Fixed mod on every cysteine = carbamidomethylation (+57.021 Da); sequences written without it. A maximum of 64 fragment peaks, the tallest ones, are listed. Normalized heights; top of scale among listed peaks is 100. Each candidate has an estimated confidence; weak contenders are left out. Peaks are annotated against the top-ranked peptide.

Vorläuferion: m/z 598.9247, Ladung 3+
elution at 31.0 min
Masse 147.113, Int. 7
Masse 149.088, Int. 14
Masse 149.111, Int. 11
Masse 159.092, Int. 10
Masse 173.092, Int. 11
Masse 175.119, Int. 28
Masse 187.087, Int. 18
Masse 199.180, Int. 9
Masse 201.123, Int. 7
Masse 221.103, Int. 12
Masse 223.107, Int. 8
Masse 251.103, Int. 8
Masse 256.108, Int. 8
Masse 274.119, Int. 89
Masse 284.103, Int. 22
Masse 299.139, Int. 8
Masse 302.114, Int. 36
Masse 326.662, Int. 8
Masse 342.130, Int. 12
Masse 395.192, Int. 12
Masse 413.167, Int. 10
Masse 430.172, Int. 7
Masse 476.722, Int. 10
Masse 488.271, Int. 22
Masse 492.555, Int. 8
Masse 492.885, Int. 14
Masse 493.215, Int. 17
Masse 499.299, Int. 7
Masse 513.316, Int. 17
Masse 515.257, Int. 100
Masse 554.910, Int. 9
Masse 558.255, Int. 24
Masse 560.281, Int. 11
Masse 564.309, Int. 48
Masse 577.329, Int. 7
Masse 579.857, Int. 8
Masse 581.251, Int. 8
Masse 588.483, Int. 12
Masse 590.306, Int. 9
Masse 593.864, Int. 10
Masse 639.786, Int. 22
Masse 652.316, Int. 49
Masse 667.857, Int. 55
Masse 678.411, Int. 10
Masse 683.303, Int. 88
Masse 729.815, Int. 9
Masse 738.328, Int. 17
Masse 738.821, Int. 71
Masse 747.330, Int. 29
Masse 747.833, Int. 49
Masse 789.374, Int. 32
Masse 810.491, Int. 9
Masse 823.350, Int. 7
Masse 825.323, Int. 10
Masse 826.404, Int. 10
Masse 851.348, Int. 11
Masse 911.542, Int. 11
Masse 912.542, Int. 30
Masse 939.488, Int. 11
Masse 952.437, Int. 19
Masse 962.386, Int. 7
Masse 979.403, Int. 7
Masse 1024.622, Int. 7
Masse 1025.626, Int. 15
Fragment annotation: y1 +R (175.119), y4 +PQD (515.257), y5 +H (652.316), y5++ (326.662), y6 +H (789.374), y6++ (395.192), y7 +Y (952.437), y7++ (476.722), y8++ +Y (558.255), y9++ +Y (639.786), y10++ +S (683.303), y11++ +Q (747.330), b2 +DW (302.114), b3 +Q (430.172), y11-H2O++ (738.328), y11-NH3++ (738.821), b2-H2O (284.103), b6-H2O (825.323), a2 (274.119), int(SY-CO) (223.107), int(SY) (251.103), imm W (159.092), y11++ isotope (747.833)
Best match: DWQSYYYHHPQDR
Confidence in the match: 99%
Elemental formula: C82H103N23O24
Calculated monoisotopic mass: 1793.7546 Da
Error: -1.3 ppm
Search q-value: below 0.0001
Source protein: Heterogeneous nuclear ribonucleoprotein U-like protein 2 (HNRNPUL2, Q1KMD3)
Residues: 721-733
Neutral mass: 1793.752 Da

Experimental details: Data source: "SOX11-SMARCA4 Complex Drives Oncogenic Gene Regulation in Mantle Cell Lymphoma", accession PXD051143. Biological source: Homo sapiens. Conditions of this sample: strain: JVM2; material: nuclear protein extract; genotype: BioID2-SOX11 fusion; treatment: doxycycline 0.1 ug/mL and biotin 50 uM; time: 24 h; extract: streptavidin pull-down of biotinylated proteins. Cleaved with trypsin. Fragment spectra were generated by HCD and measured on Orbitrap Fusion Lumos.